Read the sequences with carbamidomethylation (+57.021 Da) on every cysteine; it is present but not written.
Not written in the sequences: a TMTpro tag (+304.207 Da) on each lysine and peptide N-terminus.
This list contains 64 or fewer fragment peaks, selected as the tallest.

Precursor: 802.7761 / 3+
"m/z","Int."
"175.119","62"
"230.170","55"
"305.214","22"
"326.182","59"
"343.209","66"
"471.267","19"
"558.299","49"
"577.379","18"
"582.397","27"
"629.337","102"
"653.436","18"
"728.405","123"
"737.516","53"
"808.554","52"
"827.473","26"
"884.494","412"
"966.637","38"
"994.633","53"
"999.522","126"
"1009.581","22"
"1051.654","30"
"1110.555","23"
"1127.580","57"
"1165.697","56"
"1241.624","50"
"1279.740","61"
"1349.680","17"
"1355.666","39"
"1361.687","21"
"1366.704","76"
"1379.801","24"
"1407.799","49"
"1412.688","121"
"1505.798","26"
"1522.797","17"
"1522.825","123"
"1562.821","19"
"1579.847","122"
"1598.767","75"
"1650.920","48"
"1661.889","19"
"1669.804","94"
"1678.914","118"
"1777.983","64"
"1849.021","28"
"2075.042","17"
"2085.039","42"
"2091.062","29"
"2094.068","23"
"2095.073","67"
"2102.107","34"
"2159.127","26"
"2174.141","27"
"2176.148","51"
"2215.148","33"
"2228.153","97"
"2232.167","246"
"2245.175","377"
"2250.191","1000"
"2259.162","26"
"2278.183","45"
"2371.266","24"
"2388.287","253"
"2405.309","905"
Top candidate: KAWGNNQDGVVASQPAR
Probability: 99%
Mods: only the fixed ones; Calculated monoisotopic mass: 2405.3061 Da; Mass error: +0.2 ppm; Explained intensity: 41%; Bond coverage: 15 of 16; Organism: Rattus norvegicus; Precursor neutral mass: 2405.306 Da
Marked peaks: [(175.119, "y1"), (343.209, "y3"), (471.267, "y4"), (558.299, "y5"), (629.337, "y6"), (728.405, "y7"), (827.473, "y8"), (884.494, "y9"), (999.522, "y10"), (1127.580, "y11"), (1241.624, "y12"), (1355.666, "y13"), (1412.688, "y14"), (1598.767, "y15"), (1669.804, "y16"), (737.516, "b1"), (808.554, "b2"), (994.633, "b3"), (1051.654, "b4"), (1165.697, "b5"), (1279.740, "b6"), (1407.799, "b7"), (1522.825, "b8"), (1579.847, "b9"), (1678.914, "b10"), (1777.983, "b11"), (1849.021, "b12"), (326.182, "y3-NH3"), (1110.555, "y11-NH3"), (1505.798, "b8-NH3"), (1562.821, "b9-NH3"), (1661.889, "b10-NH3"), (966.637, "a3"), (1379.801, "a7"), (1650.920, "a10"), (305.214, "tag ion")]

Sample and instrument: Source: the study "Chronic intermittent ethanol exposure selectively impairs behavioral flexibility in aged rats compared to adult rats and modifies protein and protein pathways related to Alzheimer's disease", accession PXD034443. Organism(s): Rattus norvegicus. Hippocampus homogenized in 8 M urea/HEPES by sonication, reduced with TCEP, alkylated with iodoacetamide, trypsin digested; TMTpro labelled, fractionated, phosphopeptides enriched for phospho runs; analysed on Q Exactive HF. Enzyme: trypsin. Run on Q Exactive HF.